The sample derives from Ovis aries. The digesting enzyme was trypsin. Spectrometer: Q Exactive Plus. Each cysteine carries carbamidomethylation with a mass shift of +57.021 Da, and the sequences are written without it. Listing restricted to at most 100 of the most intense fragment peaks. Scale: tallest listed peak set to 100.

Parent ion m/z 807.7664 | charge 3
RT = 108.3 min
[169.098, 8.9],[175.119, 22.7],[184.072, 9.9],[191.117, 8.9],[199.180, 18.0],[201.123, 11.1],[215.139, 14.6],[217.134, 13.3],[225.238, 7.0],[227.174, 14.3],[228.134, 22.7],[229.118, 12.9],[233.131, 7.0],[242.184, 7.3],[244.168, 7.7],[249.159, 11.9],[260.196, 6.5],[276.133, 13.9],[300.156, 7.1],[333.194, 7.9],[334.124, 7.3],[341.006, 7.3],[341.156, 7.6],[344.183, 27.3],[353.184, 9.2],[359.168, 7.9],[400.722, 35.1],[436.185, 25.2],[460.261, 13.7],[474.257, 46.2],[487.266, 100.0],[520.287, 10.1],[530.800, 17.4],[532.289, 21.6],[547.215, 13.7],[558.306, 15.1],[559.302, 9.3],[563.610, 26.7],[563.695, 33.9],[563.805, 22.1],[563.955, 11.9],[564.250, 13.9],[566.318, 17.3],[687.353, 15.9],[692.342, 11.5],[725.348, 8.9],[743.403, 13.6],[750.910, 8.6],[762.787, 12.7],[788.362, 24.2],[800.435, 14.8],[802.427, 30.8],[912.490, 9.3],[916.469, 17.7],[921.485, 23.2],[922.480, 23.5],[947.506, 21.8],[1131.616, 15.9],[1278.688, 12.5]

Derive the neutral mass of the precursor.
Subtract 1.00728 from the m/z and multiply the result by 3: 2420.277 Da.

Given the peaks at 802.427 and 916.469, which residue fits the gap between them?
Spacing 114.042 -> asparagine (N), residue mass 114.043.

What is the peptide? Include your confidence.
1) HGLIHELFIAFQVNPFAPGWK - 99%

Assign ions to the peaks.
169.098 AP internal | 199.180 LI-CO internal | 227.174 LI internal | 228.134 QV internal | 276.133 FQ internal | 333.194 y2 | 344.183 b6^2+ | 353.184 y6^2+ | 359.168 NPF internal | 400.722 b7^2+ | 474.257 b8^2+ | 487.266 y4 | 530.800 b9^2+ | 558.306 b5 | 566.318 b10^2+ | 687.353 b6 | 800.435 b7 | 802.427 y7 | 916.469 y8 | 947.506 b8 | 1131.616 b10 | 1278.688 b11

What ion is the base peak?
The peak at m/z 487.266 belongs to y4, i.e. the last 4 residues (PGWK), charge 1+.

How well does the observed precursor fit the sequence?
Compared with the calculated m/z (807.7671), the error amounts to -0.8 ppm.